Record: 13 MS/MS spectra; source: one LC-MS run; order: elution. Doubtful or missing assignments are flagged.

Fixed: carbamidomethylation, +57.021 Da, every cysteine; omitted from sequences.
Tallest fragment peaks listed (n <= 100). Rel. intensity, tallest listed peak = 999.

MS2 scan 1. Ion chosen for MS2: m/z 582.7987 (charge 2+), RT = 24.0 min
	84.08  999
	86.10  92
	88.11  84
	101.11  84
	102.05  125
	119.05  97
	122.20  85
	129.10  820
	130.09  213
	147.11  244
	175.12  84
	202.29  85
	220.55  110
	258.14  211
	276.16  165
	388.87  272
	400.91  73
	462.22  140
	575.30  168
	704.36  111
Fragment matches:
  147.11 y1+ +K
  276.16 y2+ +E
  462.22 y4+ +GE
  575.30 y5+ +I
  129.10 y1-H2O+
  130.09 y1-NH3+
  258.14 y2-H2O+
  101.11 a1+
  84.08 immonium K-NH3
  86.10 immonium L/I
  102.05 immonium E
What it could be:
1. KANFEIGEEK (0.90)
Modified residues: none; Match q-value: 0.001

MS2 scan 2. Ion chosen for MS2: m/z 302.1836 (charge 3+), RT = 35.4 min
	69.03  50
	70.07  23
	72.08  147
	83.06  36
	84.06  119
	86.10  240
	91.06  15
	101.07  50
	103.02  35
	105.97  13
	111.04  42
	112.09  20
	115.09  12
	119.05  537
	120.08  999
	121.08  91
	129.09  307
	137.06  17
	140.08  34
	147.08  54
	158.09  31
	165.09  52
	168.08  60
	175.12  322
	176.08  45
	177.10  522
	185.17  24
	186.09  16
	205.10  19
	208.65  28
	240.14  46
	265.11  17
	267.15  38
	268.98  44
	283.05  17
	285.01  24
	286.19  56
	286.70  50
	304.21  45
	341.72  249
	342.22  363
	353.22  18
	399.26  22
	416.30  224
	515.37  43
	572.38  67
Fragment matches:
  175.12 y1+ +R
  416.30 y3+ +IK
  208.65 y3++
  515.37 y4+ +V
  572.38 y5+ +G
  286.70 y5++
  205.10 b2+ +GF
  158.09 y1-NH3+
  286.19 y2-NH3+
  342.22 y6-NH3++
  177.10 a2+
  186.09 int QG
  72.08 immonium V
  86.10 immonium L/I
  101.07 immonium Q
  112.09 immonium R-NH3
  120.08 immonium F
  121.08 immonium F M+1
What it could be:
1. GFQGVIKR (0.99)
Modified residues: none; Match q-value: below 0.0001

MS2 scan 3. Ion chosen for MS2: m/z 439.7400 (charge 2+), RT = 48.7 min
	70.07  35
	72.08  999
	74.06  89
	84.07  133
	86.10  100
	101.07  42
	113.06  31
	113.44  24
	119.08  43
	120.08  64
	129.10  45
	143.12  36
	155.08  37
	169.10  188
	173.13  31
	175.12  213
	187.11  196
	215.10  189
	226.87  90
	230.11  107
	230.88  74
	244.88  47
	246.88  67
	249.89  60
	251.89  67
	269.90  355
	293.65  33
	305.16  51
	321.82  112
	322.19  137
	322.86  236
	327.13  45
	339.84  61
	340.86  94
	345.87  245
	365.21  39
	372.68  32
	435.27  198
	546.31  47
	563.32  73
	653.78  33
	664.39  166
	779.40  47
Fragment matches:
  175.12 y1+ +R
  322.19 y2+ +F
  435.27 y3+ +L
  664.39 y5+ +TQ
  779.40 y6+ +D
  215.10 b2+ +VD
  305.16 y2-NH3+
  546.31 y4-NH3+
  187.11 a2+
  230.11 int TQ
  72.08 immonium V
  74.06 immonium T
  86.10 immonium L/I
  101.07 immonium Q
  120.08 immonium F
What it could be:
1. VDTQLFR (0.98)
Modified residues: none; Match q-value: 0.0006

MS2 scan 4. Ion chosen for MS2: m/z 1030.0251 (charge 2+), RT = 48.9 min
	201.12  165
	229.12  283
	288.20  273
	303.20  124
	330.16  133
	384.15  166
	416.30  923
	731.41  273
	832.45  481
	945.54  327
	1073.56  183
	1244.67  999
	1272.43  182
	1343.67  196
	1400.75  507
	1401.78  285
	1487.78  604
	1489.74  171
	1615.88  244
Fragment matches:
  416.30 y3+ +IRK
  731.41 y6+ +AED
  832.45 y7+ +T
  945.54 y8+ +L
  1244.67 y11+ +GNQ
  1400.75 y13+ +GV
  1487.78 y14+ +S
  229.12 b2+ +VE
  330.16 b3+ +T
  201.12 a2+
What it could be:
1. VETNGASGVGNQLTAEDIRK (0.90)
Modified residues: none; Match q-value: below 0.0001

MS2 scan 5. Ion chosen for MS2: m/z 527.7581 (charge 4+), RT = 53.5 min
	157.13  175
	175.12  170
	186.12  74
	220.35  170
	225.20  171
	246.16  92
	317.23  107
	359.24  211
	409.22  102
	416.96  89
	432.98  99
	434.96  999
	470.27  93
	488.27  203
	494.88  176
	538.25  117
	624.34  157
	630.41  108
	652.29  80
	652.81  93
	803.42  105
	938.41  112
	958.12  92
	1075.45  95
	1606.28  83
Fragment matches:
  175.12 y1+ +R
  246.16 y2+ +A
  359.24 y3+ +L
  488.27 y4+ +E
  938.41 b9+
  538.25 b10++ +H
  652.29 b12++ +VE
  470.27 y4-H2O+
  157.13 a2+
What it could be:
1. AIDHEVEGSHVEIGM[+15.9949]ELAR (0.90)
Modified residues: oxidation on M15; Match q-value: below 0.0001

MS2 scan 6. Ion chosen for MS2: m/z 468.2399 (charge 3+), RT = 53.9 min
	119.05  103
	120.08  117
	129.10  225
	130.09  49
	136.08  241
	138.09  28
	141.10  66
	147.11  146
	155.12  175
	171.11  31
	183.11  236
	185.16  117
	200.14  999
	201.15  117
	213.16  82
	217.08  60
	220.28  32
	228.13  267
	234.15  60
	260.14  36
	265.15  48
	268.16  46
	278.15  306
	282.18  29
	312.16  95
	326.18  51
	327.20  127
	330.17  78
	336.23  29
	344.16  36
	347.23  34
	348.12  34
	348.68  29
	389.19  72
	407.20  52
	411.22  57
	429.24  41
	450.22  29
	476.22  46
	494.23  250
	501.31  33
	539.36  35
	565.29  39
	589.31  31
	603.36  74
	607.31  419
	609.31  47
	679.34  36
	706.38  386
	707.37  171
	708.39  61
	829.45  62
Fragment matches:
  147.11 y1+ +K
  234.15 y2+ +S
  347.23 y3+ +I
  565.29 y5+ +AM[+15.9949]
  679.34 y6+ +N
  407.20 b3+ +YKD
  129.10 y1-H2O+
  130.09 y1-NH3+
  501.31 y5-CH4SO+
  389.19 b3-H2O+
  120.08 immonium F
  136.08 immonium Y
What it could be:
1. YKDGFLNAM[+15.9949]ISK (0.90)
Modified residues: oxidation on M9; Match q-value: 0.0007

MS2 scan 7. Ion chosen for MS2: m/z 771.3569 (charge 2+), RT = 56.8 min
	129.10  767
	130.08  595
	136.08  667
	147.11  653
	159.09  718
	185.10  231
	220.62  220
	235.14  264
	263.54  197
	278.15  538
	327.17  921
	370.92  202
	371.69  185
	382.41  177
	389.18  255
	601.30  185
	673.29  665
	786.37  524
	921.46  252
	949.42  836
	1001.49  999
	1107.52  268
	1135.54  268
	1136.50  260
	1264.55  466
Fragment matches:
  147.11 y1+ +K
  278.15 y2+ +M
  673.29 b6+
  786.37 b7+ +L
  949.42 b8+ +Y
  1135.54 b9+ +W
  1264.55 b10+ +E
  129.10 y1-H2O+
  389.18 y3-H2O+
  1107.52 a9+
  136.08 immonium Y
  159.09 immonium W
What it could be:
1. TREGNDLYWEMK (0.99)
Modified residues: none; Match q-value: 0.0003

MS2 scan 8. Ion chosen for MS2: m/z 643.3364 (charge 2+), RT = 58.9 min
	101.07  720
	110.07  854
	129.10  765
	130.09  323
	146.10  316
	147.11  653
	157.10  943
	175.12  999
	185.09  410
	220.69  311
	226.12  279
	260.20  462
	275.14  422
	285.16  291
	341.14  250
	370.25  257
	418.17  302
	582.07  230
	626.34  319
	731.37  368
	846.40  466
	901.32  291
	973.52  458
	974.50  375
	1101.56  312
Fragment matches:
  147.11 y1+ +K
  260.20 y2+ +L
  973.52 y8+
  1101.56 y9+ +Q
  185.09 b2+ +SP
  129.10 y1-H2O+
  130.09 y1-NH3+
  157.10 a2+
  285.16 a3+
  341.14 int PQD
  101.07 immonium Q
What it could be:
1. SPQDLNLEELK (0.90)
Modified residues: none; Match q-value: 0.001

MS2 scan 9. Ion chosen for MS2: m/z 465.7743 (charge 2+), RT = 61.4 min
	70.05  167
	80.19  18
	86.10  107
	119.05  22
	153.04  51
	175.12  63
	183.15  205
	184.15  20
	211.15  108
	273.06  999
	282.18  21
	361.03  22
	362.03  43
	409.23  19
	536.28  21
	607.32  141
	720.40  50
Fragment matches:
  175.12 y1+ +R
  536.28 y4+ +FVD
  607.32 y5+ +A
  720.40 y6+ +I
  409.23 y7++ +P
  183.15 a2+
  282.18 int PIA
  86.10 immonium L/I
What it could be:
1. LPIAFVDR (0.99)
Modified residues: none; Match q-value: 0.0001

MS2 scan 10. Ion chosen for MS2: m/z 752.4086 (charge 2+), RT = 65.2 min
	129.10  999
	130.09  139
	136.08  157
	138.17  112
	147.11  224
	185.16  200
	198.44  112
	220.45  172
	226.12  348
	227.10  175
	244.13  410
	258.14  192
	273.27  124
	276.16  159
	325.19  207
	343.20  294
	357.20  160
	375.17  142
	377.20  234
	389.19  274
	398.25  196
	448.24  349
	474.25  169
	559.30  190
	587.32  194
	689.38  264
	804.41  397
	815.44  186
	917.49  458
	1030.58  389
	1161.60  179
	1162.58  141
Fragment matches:
  147.11 y1+ +K
  276.16 y2+ +E
  377.20 y3+ +T
  448.24 y4+ +A
  689.38 y6+ +LQ
  804.41 y7+ +D
  917.49 y8+ +L
  1030.58 y9+ +L
  1161.60 y10+ +M
  244.13 b2+ +KD
  343.20 b3+ +V
  587.32 b5+ +ML
  815.44 b7+ +LD
  129.10 y1-H2O+
  130.09 y1-NH3+
  258.14 y2-H2O+
  226.12 b2-H2O+
  227.10 b2-NH3+
  325.19 b3-H2O+
What it could be:
1. KDVMLLDLQATEK (0.99)
Modified residues: none; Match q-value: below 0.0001

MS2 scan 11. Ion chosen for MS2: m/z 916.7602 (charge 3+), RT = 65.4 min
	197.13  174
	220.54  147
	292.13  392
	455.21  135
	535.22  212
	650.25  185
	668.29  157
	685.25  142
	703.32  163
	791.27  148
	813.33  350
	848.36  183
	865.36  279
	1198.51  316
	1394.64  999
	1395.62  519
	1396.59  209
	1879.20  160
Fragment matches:
  535.22 y5+
  650.25 y6+ +D
  813.33 y7+ +Y
  1198.51 y11+
  1394.64 y13+ +PV
  865.36 b8+
  197.13 int VP
  292.13 int YQ
What it could be:
1. TTNENAAYYQVVPVTANVYDSDGEK (0.60)

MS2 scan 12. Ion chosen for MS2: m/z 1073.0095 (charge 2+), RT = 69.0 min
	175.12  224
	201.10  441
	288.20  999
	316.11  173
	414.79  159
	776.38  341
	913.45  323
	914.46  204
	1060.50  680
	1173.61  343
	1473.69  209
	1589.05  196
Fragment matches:
  175.12 y1+ +R
  288.20 y2+ +I
  776.38 y7+
  913.45 y8+ +H
  1060.50 y9+ +F
  1173.61 y10+ +I
What it could be:
1. EVAEDEAEVIFHTSQGDIR (0.90)
Modified residues: none; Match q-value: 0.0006

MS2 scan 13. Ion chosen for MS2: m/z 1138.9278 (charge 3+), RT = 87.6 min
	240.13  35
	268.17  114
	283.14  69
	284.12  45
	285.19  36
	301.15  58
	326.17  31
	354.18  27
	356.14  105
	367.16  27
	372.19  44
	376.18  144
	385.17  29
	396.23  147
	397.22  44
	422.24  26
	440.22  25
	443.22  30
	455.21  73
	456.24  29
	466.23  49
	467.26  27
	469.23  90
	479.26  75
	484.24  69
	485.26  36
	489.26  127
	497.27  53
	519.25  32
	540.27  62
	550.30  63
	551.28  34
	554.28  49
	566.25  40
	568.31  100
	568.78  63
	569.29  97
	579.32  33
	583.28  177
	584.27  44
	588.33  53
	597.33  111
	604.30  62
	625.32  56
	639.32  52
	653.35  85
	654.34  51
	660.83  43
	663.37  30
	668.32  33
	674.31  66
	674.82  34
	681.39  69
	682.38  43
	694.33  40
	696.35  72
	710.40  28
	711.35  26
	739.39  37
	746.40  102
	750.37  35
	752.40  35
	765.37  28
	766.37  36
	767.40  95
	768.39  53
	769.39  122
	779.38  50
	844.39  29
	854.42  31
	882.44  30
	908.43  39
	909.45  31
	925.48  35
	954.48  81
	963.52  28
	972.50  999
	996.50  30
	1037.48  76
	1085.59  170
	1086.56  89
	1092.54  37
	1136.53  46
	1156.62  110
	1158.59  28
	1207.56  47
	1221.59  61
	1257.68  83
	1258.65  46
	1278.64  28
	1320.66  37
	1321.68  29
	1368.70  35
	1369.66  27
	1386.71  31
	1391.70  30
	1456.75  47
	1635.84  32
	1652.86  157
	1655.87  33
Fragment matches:
  376.18 y4+
  489.26 y5+ +I
  588.33 y6+ +V
  746.40 y8+ +GT
  972.50 y10+ +PE
  1085.59 y11+ +I
  1156.62 y12+ +A
  1257.68 y13+ +T
  1456.75 y15+ +AQ
  1652.86 y17+ +PV
  540.27 b5+
  653.35 b6+ +L
  767.40 b7+ +N
  963.52 b9+ +PV
  1092.54 b10+ +E
  1221.59 b11+ +E
  1320.66 b12+ +V
  1391.70 b13+ +A
  301.15 y3-H2O+
  954.48 y10-H2O+
  1368.70 y14-NH3+
  1635.84 y17-NH3+
  750.37 b7-NH3+
  240.13 int AAP
  268.17 int APV
  284.12 int PEG
  326.17 int PVE
  356.14 int PEE
  385.17 int PEGT
  396.23 int PVAQ
  455.21 int PVEE
  469.23 int LPEE
  497.27 int PVAQT
  554.28 int PVEEV
  583.28 int PEELN
  597.33 int PEGTVI
What it could be:
1. ALPEELNPVEEVASAAAAPVAQTAIPEGTVIGDGK (0.99)
Modified residues: none; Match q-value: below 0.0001

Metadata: Sampled organism(s): Streptococcus pneumoniae TIGR4. Conditions of this sample: strain: TIGR4; material: purified 70S ribosome; genotype: wild type; extract: in-gel trypsin digest, three gel slices. Proteolytic enzyme: trypsin. Source instrument: Q Exactive HF.